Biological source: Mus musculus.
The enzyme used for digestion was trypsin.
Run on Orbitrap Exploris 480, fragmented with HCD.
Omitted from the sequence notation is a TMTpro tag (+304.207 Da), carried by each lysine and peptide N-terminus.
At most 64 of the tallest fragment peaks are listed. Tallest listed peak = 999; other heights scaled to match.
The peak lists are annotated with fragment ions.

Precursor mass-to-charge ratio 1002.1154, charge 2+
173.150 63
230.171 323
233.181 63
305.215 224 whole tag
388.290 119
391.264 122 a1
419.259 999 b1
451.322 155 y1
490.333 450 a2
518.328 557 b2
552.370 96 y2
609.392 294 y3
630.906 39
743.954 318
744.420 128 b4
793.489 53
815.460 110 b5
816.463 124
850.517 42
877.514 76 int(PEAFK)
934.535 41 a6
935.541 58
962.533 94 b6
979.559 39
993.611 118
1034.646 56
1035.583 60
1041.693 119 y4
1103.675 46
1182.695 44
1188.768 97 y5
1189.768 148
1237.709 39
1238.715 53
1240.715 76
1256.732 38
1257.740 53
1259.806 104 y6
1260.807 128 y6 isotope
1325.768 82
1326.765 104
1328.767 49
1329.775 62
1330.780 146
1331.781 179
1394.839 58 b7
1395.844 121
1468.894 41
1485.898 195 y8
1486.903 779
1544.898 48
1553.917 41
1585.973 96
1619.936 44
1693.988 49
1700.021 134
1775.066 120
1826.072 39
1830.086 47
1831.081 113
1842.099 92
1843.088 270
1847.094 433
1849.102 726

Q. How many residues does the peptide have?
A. Length: 10 residues.

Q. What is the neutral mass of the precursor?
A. Subtract 1.00728 from the m/z and multiply the result by 2: 2002.216 Da.

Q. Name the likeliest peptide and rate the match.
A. NVPEAFKGTK 99%

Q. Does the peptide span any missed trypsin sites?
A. It contains 1, located after K7.

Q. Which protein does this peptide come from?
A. WW domain-binding protein 2 (Wbp2, P97765), residues 37 to 46.